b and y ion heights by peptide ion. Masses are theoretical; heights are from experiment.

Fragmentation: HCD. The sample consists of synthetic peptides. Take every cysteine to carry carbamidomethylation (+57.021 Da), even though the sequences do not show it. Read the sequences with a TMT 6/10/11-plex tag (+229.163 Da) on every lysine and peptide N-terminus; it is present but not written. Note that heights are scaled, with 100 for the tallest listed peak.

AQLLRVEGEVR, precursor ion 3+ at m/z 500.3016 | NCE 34
175.1190 ... 25 [y1]
274.1874 ... 86 [y2]
301.2073 ... 3 [b1]
406.2712 ... 12 [b5^2+]
429.2659 ... 11 [b2]
455.8054 ... 2 [b6^2+]
460.2514 ... 11 [y4]
479.2774 ... 9 [y8^2+]
520.3267 ... 12 [b7^2+]
535.8195 ... 2 [y9^2+]
542.3500 ... 16 [b3]
548.8375 ... 9 [b8^2+]
589.2940 ... 9 [y5]
613.3588 ... 100 [b9^2+]
655.4340 ... 3 [b4]
662.8929 ... 11 [b10^2+]
688.3624 ... 9 [y6]

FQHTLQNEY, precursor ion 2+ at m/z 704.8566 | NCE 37
182.0812 ... 5 [y1]
372.2055 ... 67 [b4^2+]
377.2386 ... 27 [b1]
428.7476 ... 9 [b5^2+]
492.7769 ... 13 [b6^2+]
505.2972 ... 100 [b2]
549.7983 ... 5 [b7^2+]
642.3561 ... 54 [b3]
743.4038 ... 35 [b4]
856.4879 ... 15 [b5]
984.5464 ... 4 [b6]
1098.5894 ... 1 [b7]

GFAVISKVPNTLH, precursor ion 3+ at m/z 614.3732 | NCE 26
156.0768 ... 100 [y1]
269.1608 ... 11 [y2]
370.2085 ... 4 [y3]
434.2601 ... 2 [b2]
484.2514 ... 1 [y4]
505.2972 ... 3 [b3]
519.3189 ... 3 [y7^2+]
562.8349 ... 2 [y8^2+]
581.3042 ... 14 [y5]
581.3734 ... 17 [b7^2+]
604.3656 ... 10 [b4]
619.3770 ... 2 [y9^2+]
630.9077 ... 70 [b8^2+]
680.3726 ... 2 [y6]
717.4497 ... 3 [b5]
736.4555 ... 9 [b10^2+]
777.9639 ... 5 [y12^2+]
786.9793 ... 23 [b11^2+]
843.5214 ... 44 [b12^2+]

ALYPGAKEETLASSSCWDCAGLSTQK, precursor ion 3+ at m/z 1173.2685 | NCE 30
301.2073 ... 49 [b1]
376.2757 ... 45 [y1]
414.2914 ... 75 [b2]
504.3343 ... 29 [y2]
577.3547 ... 100 [b3]
605.3820 ... 22 [y3]
644.8869 ... 14 [b8^2+]
692.4140 ... 68 [y4]
709.4082 ... 25 [b9^2+]
759.9321 ... 19 [b10^2+]
802.4661 ... 14 [b6]
805.4981 ... 16 [y5]
816.4741 ... 45 [b11^2+]
851.9926 ... 60 [b12^2+]
862.5195 ... 49 [y6]
895.5087 ... 37 [b13^2+]
933.5566 ... 27 [y7]
939.0247 ... 21 [b14^2+]
1062.5560 ... 26 [b16^2+]
1093.5873 ... 80 [y8]
1155.5957 ... 22 [b17^2+]
1208.6143 ... 36 [y9]
1213.1091 ... 69 [b18^2+]
1394.6936 ... 22 [y10]
1471.2255 ... 36 [y23^2+]

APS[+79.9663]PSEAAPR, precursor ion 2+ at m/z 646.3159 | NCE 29
175.1190 ... 7 [y1]
272.1717 ... 16 [y2]
301.2073 ... 99 [b1]
343.2088 ... 10 [y3]
398.2601 ... 2 [b2]
414.2459 ... 34 [y4]
496.2159 ... 6 [y9^2+]
543.2885 ... 5 [y5]
565.2584 ... 15 [b3]
630.3206 ... 2 [y6]
727.3734 ... 100 [y7]
878.3858 ... 4 [b6]
949.4230 ... 3 [b7]
991.4244 ... 14 [y9]
1020.4601 ... 7 [b8]

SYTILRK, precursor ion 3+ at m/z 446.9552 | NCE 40
266.6920 ... 4 [y2^2+]
317.2022 ... 30 [b1]
323.2341 ... 4 [y3^2+]
376.2757 ... 72 [y1]
379.7761 ... 2 [y4^2+]
430.3000 ... 7 [y5^2+]
480.2656 ... 53 [b2]
482.2949 ... 5 [b6^2+]
511.8316 ... 9 [y6^2+]
532.3768 ... 2 [y2]
581.3132 ... 100 [b3]
645.4609 ... 4 [y3]
694.3973 ... 37 [b4]
758.5450 ... 2 [y4]
807.4814 ... 12 [b5]
859.5927 ... 2 [y5]

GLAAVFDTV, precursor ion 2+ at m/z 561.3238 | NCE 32
118.0863 ... 5 [y1]
219.1339 ... 27 [y2]
334.1609 ... 2 [y3]
400.2757 ... 4 [b2]
471.3128 ... 13 [b3]
542.3500 ... 72 [b4]
641.4184 ... 100 [b5]
788.4868 ... 24 [b6]
903.5137 ... 38 [b7]
1004.5614 ... 2 [b8]

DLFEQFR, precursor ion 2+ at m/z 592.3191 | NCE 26
175.1190 ... 62 [y1]
322.1874 ... 6 [y2]
345.1971 ... 56 [b1]
450.2459 ... 74 [y3]
458.2812 ... 22 [b2]
579.2885 ... 11 [y4]
605.3496 ... 35 [b3]
726.3569 ... 16 [y5]
734.3922 ... 100 [b4]
839.4410 ... 50 [y6]
862.4508 ... 61 [b5]
1009.5192 ... 37 [b6]

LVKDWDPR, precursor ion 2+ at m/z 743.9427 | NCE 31
175.1190 ... 4 [y1]
272.1717 ... 100 [y2]
573.2780 ... 3 [y4]
608.3605 ... 2 [b6^2+]
799.5806 ... 1 [b3]
914.6075 ... 8 [b4]
1215.7137 ... 83 [b6]

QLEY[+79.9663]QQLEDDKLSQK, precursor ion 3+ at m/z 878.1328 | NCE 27
358.2288 ... 23 [b1]
376.2757 ... 36 [y1]
471.3128 ... 18 [b2]
531.3578 ... 100 [y5^2+]
588.8713 ... 86 [y6^2+]
591.3663 ... 21 [y3]
646.3847 ... 18 [y7^2+]
710.9060 ... 10 [y8^2+]
767.4481 ... 14 [y9^2+]
1017.0215 ... 20 [y12^2+]
1021.5160 ... 27 [b12^2+]
1081.5427 ... 17 [y13^2+]
1138.0848 ... 22 [y14^2+]
1456.6559 ... 19 [b9]
1571.6829 ... 19 [b10]

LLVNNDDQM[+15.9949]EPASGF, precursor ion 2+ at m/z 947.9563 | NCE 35
166.0863 ... 37 [y1]
223.1077 ... 22 [y2]
310.1397 ... 27 [y3]
343.2543 ... 76 [b1]
381.1768 ... 7 [y4]
456.3383 ... 84 [b2]
478.2296 ... 83 [y5]
555.4067 ... 100 [b3]
669.4497 ... 42 [b4]
783.4926 ... 36 [b5]
898.5195 ... 48 [b6]
1013.5465 ... 86 [b7]
1141.6051 ... 59 [b8]
1288.6405 ... 14 [b9]
1417.6831 ... 17 [b10]

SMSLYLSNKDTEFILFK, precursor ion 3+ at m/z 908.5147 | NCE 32
317.2022 ... 42 [b1]
376.2757 ... 100 [y1]
448.2427 ... 29 [b2]
523.3442 ... 75 [y2]
535.2748 ... 45 [b3]
636.4282 ... 79 [y3]
648.3588 ... 58 [b4]
741.9232 ... 19 [b9^2+]
749.5123 ... 29 [y4]
799.4366 ... 89 [b10^2+]
811.4221 ... 65 [b5]
849.9604 ... 15 [b11^2+]
857.0030 ... 15 [y10^2+]
896.5807 ... 35 [y5]
900.5190 ... 45 [y11^2+]
914.4818 ... 66 [b12^2+]
924.5062 ... 39 [b6]
957.0610 ... 16 [y12^2+]
988.0160 ... 67 [b13^2+]
1011.5382 ... 18 [b7]
1025.6233 ... 15 [y6]
1038.5928 ... 26 [y13^2+]
1044.5580 ... 56 [b14^2+]
1095.1348 ... 8 [y14^2+]
1101.1001 ... 38 [b15^2+]
1125.5812 ... 11 [b8]
1126.6710 ... 46 [y7]
1138.6508 ... 19 [y15^2+]
1174.6343 ... 11 [b16^2+]
1204.1710 ... 13 [y16^2+]
1241.6979 ... 21 [y8]
1597.8660 ... 7 [b10]
1800.0308 ... 5 [y11]
1827.9563 ... 2 [b12]
1975.0247 ... 4 [b13]

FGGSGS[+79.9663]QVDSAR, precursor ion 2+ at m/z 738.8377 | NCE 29
175.1190 ... 33 [y1]
246.1561 ... 10 [y2]
333.1881 ... 100 [y3]
377.2386 ... 21 [b1]
434.2601 ... 11 [b2]
448.2150 ... 15 [y4]
491.2816 ... 10 [b3]
547.2834 ... 8 [y5]
578.3136 ... 9 [b4]
635.3350 ... 13 [b5]
675.3420 ... 39 [y6]
1029.4604 ... 4 [b8]
1144.4873 ... 13 [b9]

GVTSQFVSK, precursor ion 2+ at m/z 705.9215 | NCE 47
287.1917 ... 100 [b1]
376.2757 ... 35 [y1]
386.2601 ... 61 [b2]
463.3078 ... 52 [y2]
487.3078 ... 39 [b3]
562.3762 ... 21 [y3]
574.3398 ... 35 [b4]
702.3984 ... 57 [b5]
709.4446 ... 12 [y4]
837.5032 ... 2 [y5]
849.4668 ... 21 [b6]
924.5352 ... 4 [y6]
948.5352 ... 4 [b7]
1025.5829 ... 3 [y7]
1035.5673 ... 1 [b8]